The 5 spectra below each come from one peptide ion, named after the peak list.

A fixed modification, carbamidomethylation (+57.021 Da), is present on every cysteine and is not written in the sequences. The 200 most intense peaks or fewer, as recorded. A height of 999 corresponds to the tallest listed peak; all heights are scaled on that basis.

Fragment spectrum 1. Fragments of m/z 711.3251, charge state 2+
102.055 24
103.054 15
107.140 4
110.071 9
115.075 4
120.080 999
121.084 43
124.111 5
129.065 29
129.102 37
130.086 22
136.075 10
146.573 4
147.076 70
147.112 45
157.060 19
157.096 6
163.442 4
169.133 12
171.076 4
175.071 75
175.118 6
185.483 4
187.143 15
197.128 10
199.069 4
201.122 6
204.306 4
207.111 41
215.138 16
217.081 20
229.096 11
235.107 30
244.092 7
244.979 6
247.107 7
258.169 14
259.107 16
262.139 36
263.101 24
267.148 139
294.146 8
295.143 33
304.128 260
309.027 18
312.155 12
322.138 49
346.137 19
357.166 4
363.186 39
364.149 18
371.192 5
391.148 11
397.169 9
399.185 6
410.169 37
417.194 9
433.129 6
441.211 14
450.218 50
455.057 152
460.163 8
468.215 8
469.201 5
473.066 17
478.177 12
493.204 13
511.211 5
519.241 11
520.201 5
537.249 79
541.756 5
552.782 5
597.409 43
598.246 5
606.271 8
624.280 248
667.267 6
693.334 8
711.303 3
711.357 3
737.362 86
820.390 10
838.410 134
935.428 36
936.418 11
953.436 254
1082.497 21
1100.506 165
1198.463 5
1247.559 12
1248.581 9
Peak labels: 147.112 (y1 +K) | 262.139 (y2 +D) | 363.186 (y3 +T) | 450.218 (y4 +S) | 537.249 (y5 +S) | 624.280 (y6 +S) | 737.362 (y7 +I) | 838.410 (y8 +T) | 953.436 (y9 +D) | 1100.506 (y10 +F) | 175.071 (b2 +SS) | 322.138 (b3 +F) | 469.201 (b4 +F) | 129.102 (y1-H2O) | 130.086 (y1-NH3) | 519.241 (y5-H2O) | 606.271 (y6-H2O) | 935.428 (y9-H2O) | 936.418 (y9-NH3) | 468.215 (y9-H2O²⁺) | 1082.497 (y10-H2O) | 541.756 (y10-H2O²⁺) | 157.060 (b2-H2O) | 304.128 (b3-H2O) | 667.267 (b6-H2O) | 147.076 (a2) | 294.146 (a3) | 441.211 (a4) | 187.143 (int TI-CO) | 197.128 (int TI-H2O) | 199.069 (int DT-H2O) | 201.122 (int IS) | 207.111 (int SF-CO) | 215.138 (int TI) | 217.081 (int DT) | 235.107 (int SF) | 263.101 (int FD) | 267.148 (int FF-CO) | 295.143 (int FF) | 346.137 (int FDT-H2O) | 364.149 (int FDT) | 410.169 (int FFD) | 417.194 (int DTIS) | 120.080 (imm. F) | 121.084 (imm. F iso1)
Proposed peptide: SSFFDTISSSTDK
Match confidence: 0.99
Alternative assignments: -
Modified residues: none
Molecular formula: C61H92N14O25
Theoretical neutral mass: 1420.6358 Da

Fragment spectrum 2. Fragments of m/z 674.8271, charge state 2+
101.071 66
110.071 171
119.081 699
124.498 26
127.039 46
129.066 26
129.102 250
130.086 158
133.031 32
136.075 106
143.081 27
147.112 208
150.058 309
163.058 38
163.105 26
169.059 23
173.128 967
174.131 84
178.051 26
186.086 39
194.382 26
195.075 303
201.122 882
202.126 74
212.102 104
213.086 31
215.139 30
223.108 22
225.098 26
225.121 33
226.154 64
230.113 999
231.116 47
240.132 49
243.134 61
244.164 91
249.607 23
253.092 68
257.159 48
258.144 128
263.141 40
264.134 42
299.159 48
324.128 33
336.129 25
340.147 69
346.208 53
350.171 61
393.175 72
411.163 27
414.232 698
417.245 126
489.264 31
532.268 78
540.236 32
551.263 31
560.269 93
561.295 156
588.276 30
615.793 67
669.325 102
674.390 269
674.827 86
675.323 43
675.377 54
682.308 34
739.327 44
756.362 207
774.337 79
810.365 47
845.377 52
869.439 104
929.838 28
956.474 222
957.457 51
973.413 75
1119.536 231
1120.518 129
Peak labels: 147.112 (y1 +K) | 346.208 (y3 +AQ) | 417.245 (y4 +A) | 532.268 (y5 +D) | 669.325 (y6 +H) | 756.362 (y7 +S) | 869.439 (y8 +L) | 956.474 (y9 +S) | 1119.536 (y10 +Y) | 560.269 (y10²⁺) | 230.113 (b2 +TQ) | 393.175 (b3 +Y) | 129.102 (y1-H2O) | 130.086 (y1-NH3) | 257.159 (y2-H2O) | 258.144 (y2-NH3) | 739.327 (y7-NH3) | 551.263 (y10-H2O²⁺) | 615.793 (y11-NH3²⁺) | 212.102 (b2-H2O) | 213.086 (b2-NH3) | 674.827 (prec²⁺) | 324.128 (int HDA) | 411.163 (int SHDA) | 101.071 (imm. Q) | 110.071 (imm. H) | 136.075 (imm. Y) | 231.116 (b2 iso1) | 675.323 (prec²⁺ iso1)
Proposed peptide: TQYSLSHDAAQK
Match confidence: 0.99
Alternative assignments: -
Modified residues: none
Molecular formula: C57H89N17O21
Theoretical neutral mass: 1347.6419 Da

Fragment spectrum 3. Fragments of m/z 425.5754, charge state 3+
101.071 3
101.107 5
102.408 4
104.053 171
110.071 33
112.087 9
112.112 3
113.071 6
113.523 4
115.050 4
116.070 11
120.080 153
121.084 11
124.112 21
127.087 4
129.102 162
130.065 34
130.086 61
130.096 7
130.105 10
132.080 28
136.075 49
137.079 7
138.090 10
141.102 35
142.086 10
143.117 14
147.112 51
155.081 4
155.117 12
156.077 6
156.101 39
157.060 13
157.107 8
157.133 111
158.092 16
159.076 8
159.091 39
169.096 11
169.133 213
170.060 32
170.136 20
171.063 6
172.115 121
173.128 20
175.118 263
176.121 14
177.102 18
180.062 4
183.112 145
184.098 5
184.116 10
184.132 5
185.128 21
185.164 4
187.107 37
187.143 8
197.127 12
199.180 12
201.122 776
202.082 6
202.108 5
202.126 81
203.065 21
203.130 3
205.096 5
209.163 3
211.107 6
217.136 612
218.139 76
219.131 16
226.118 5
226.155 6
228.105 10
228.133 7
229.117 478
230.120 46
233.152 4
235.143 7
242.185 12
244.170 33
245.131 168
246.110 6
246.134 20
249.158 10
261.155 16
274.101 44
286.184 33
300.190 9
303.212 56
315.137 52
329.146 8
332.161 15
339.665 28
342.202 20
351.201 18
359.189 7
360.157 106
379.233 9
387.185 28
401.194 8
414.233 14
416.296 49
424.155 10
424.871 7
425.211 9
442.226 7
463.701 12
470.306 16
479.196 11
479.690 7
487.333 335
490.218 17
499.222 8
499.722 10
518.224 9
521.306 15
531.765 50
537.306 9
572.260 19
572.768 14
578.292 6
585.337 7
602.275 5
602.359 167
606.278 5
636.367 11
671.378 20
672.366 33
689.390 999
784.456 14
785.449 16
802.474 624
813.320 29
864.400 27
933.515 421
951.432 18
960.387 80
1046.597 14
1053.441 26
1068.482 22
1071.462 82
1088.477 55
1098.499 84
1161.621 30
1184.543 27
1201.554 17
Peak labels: 175.118 (y1 +R) | 303.212 (y2 +K) | 416.296 (y3 +L) | 487.333 (y4 +A) | 244.170 (y4²⁺) | 602.359 (y5 +D) | 689.390 (y6 +S) | 802.474 (y7 +I) | 933.515 (y8 +M) | 1046.597 (y9 +I) | 1161.621 (y10 +D) | 229.117 (b2 +ID) | 342.202 (b3 +I) | 157.107 (y1-H2O) | 158.092 (y1-NH3) | 286.184 (y2-NH3) | 470.306 (y4-NH3) | 585.337 (y5-NH3) | 671.378 (y6-H2O) | 672.366 (y6-NH3) | 784.456 (y7-H2O) | 785.449 (y7-NH3) | 211.107 (b2-H2O) | 201.122 (a2) | 157.133 (int AL-CO) | 185.128 (int AL) | 203.065 (int SD) | 217.136 (int IM-CO) | 242.185 (int LK) | 245.131 (int IM) | 274.101 (int SDA) | 332.161 (int MIS) | 360.157 (int DIM) | 387.185 (int ISDA) | 101.107 (imm. K) | 104.053 (imm. M) | 112.087 (imm. R-NH3) | 176.121 (y1 iso1) | 202.126 (a2 iso1) | 203.130 (a2 iso2) | 218.139 (int IM-CO iso1) | 230.120 (b2 iso1) | 246.134 (int IM iso1)
Proposed peptide: IDIMISDALKR
Match confidence: 0.99
Alternative assignments: -
Modified residues: none
Molecular formula: C55H99N15O17S
Theoretical neutral mass: 1273.7064 Da

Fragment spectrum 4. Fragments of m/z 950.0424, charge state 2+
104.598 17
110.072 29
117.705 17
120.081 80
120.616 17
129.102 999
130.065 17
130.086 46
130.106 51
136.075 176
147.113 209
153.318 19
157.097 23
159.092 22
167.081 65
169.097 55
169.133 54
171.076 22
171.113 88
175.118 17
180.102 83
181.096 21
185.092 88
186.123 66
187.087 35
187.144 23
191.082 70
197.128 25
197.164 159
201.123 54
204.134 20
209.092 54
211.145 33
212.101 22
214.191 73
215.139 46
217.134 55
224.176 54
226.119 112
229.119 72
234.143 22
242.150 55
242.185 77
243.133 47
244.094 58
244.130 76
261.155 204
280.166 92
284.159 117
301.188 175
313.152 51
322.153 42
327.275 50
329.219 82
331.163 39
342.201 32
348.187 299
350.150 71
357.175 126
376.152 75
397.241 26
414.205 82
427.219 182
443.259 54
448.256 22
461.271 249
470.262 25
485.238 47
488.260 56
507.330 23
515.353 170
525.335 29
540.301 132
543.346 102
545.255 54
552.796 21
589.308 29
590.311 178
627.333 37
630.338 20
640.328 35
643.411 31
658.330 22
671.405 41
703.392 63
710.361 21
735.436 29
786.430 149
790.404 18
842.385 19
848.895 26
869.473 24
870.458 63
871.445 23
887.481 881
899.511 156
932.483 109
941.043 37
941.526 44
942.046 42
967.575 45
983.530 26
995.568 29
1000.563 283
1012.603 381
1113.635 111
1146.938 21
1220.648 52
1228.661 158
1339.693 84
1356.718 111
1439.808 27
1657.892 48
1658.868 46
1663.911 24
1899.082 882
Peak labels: 147.113 (y1 +K) | 261.155 (y2 +N) | 348.187 (y3 +S) | 461.271 (y4 +L) | 590.311 (y5 +E) | 703.392 (y6 +L) | 887.481 (y8 +PS) | 1000.563 (y9 +L) | 1113.635 (y10 +I) | 1228.661 (y11 +D) | 1356.718 (y12 +Q) | 1657.892 (y15 +STI) | 242.185 (b2 +KI) | 329.219 (b3 +S) | 543.346 (b5 +TI) | 671.405 (b6 +Q) | 786.430 (b7 +D) | 899.511 (b8 +I) | 1012.603 (b9 +L) | 129.102 (y1-H2O) | 130.086 (y1-NH3) | 244.130 (y2-NH3) | 331.163 (y3-NH3) | 443.259 (y4-H2O) | 869.473 (y8-H2O) | 870.458 (y8-NH3) | 983.530 (y9-NH3) | 1339.693 (y12-NH3) | 224.176 (b2-H2O) | 525.335 (b5-H2O) | 995.568 (b9-NH3) | 214.191 (a2) | 515.353 (a5) | 643.411 (a6) | 941.043 (prec-H2O²⁺) | 941.526 (prec-NH3²⁺) | 1899.082 (prec) | 157.097 (int PS-CO) | 167.081 (int PS-H2O) | 185.092 (int PS) | 187.144 (int TI-CO) | 197.128 (int TI-H2O) | 201.123 (int IS) | 211.145 (int LP) | 215.139 (int TI) | 229.119 (int DI) | 242.150 (int IQ) | 243.133 (int LE) | 244.094 (int QD) | 342.201 (int DIL) | 357.175 (int IQD) | 427.219 (int PSLE) | 470.262 (int IQDI) | 540.301 (int PSLEL) | 627.333 (int PSLELS) | 130.106 (y1-H2O iso1)
Proposed peptide: KISTIQDILPSLELSNK
Match confidence: 0.99
Alternative assignments: -
Modified residues: none
Molecular formula: C84H147N21O28
Theoretical neutral mass: 1898.0724 Da

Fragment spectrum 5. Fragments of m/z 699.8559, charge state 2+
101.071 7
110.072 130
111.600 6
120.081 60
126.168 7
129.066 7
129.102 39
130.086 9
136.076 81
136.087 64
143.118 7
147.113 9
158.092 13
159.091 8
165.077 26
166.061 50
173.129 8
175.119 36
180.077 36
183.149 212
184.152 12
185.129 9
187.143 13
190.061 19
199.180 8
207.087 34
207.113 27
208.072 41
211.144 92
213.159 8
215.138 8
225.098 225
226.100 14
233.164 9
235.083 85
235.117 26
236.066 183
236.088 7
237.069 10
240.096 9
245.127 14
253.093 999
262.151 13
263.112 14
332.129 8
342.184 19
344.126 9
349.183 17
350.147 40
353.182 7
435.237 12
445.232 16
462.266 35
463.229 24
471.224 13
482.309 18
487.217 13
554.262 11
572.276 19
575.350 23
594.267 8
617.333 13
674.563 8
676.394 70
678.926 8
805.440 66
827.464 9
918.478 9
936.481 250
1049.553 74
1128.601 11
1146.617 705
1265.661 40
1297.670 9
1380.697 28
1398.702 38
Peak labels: 175.119 (y1 +R) | 262.151 (y2 +S) | 349.183 (y3 +S) | 462.266 (y4 +L) | 575.350 (y5 +I) | 676.394 (y6 +T) | 805.440 (y7 +E) | 936.481 (y8 +M) | 1146.617 (y10 +PI) | 253.093 (b2 +DH) | 350.147 (b3 +P) | 463.229 (b4 +I) | 594.267 (b5 +M) | 158.092 (y1-NH3) | 245.127 (y2-NH3) | 918.478 (y8-H2O) | 1128.601 (y10-H2O) | 1265.661 (y11-H2O) | 235.083 (b2-H2O) | 225.098 (a2) | 435.237 (a4) | 1398.702 (prec) | 183.149 (int PI-CO) | 187.143 (int TI-CO) | 211.144 (int PI) | 215.138 (int TI) | 235.117 (int HP) | 342.184 (int PIM) | 471.224 (int PIME) | 572.276 (int PIMET) | 110.072 (imm. H) | 184.152 (int PI-CO iso1) | 226.100 (a2 iso1) | 236.088 (b2-H2O iso1)
Proposed peptide: DHPIMETILSSR
Match confidence: 0.99
Alternative assignments: -
Modified residues: none
Molecular formula: C59H99N17O20S
Theoretical neutral mass: 1397.6973 Da

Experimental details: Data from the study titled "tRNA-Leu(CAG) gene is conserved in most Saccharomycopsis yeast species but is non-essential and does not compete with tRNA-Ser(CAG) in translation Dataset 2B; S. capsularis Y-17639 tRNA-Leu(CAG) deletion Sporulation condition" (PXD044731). Organism of origin: Saccharomycopsis capsularis. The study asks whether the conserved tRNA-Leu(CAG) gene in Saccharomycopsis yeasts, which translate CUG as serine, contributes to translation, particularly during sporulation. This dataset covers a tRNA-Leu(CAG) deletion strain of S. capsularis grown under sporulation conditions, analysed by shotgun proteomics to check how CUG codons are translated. Proteins were digested with trypsin. MS/MS acquired on Q Exactive. Peaks come from MaxQuant's processed lists, in which most multiply charged fragments are given as 1+.